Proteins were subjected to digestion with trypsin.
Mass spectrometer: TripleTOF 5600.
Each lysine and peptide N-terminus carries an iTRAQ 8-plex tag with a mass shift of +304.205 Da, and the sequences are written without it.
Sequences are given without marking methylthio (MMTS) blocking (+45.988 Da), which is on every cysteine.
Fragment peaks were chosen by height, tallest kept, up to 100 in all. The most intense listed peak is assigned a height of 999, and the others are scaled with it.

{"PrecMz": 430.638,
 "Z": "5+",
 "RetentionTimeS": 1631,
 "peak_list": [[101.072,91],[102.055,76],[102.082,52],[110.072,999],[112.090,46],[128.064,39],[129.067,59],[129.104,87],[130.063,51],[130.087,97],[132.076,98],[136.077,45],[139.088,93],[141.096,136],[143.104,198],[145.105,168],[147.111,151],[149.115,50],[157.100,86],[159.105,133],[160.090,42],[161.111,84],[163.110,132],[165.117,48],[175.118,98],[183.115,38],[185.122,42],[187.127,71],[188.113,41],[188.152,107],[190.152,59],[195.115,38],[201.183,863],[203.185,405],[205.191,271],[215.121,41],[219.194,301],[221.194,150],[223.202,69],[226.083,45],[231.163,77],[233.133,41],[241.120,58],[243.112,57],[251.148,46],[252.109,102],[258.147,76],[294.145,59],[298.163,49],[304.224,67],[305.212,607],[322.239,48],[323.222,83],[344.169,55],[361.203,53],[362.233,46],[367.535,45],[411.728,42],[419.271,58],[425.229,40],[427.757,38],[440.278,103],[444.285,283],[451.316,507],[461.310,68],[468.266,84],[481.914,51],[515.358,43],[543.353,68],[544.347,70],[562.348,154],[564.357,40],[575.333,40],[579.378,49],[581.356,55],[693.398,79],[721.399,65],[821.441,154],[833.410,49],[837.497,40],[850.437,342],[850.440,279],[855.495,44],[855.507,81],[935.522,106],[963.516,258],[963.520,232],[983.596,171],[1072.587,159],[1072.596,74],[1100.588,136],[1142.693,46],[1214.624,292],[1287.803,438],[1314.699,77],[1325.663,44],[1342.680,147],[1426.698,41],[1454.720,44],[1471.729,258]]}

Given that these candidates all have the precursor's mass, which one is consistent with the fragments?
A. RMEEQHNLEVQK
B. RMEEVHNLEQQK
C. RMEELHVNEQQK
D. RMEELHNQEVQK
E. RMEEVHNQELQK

Selected: D, RMEELHNQEVQK. b and y ions matched: 9 for A, 7 for B, 10 for C, 13 for D and 7 for E.

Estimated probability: 99%
Fragment annotation: immonium Q (101.07); immonium E (102.06); immonium H (110.07); b1^2 (231.16); intact tag (305.21); b3^2 (361.20); b6^3 (367.54); y1 (451.32); b1 (461.31); y2-NH3 (562.35); a2 (564.36); b2-NH3 (575.33); y2 (579.38); a3 (693.40); b3 (721.40); b4-NH3 (833.41); b4 (850.44); b5 (963.52); a6 (1072.59); b6 (1100.59); b7 (1214.62); a8 (1314.70); b8-NH3 (1325.66); b8 (1342.68); b9-NH3 (1454.72); b9 (1471.73)